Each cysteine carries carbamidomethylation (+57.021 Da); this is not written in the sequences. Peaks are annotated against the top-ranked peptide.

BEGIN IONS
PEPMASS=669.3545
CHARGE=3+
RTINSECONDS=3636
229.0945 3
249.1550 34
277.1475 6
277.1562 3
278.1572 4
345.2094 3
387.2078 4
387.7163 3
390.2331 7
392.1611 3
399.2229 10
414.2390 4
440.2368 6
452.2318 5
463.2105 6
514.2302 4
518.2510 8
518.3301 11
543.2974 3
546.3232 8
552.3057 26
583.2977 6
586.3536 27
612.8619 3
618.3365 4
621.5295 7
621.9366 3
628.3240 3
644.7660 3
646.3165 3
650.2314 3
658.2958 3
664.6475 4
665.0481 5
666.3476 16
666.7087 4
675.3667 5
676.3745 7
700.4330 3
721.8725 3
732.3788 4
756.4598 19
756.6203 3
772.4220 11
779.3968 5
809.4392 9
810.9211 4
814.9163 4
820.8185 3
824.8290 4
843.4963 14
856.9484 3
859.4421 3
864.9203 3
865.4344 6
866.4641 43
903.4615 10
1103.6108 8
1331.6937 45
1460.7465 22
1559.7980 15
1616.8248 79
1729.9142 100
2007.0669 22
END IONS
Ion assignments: {"y16+": 1729.9142, "y15+": 1616.8248, "y12+": 1331.6937, "a2+": 249.1550, "y5+": 586.3536, "y10++": 552.3057, "y13+": 1460.7465, "y7+": 756.4598, "y12++": 666.3476, "y14+": 1559.7980, "y8+": 843.4963, "b7+": 772.4220, "a5+": 518.3301, "int IGVE": 399.2229, "b8+": 903.4615, "y10+": 1103.6108, "b5+": 546.3232, "b3+": 390.2331, "b6+": 675.3667, "y10-H2O++": 543.2974, "y13-H2O++": 721.8725, "b2+": 277.1562, "int MPY": 392.1611, "y16-NH3++": 856.9484}
Ranking:
* YIIGVEPMPYSGIPDVKK | near certain
Mods: none
Calculated monoisotopic mass: 2005.0594 Da
Precursor mass error: -8.8 ppm
Intensity explained: 68%
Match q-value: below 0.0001
Residues the ladder does not order: Y1-I2, P9-Y10, G12-I13, P14-K18

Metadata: Protease: trypsin.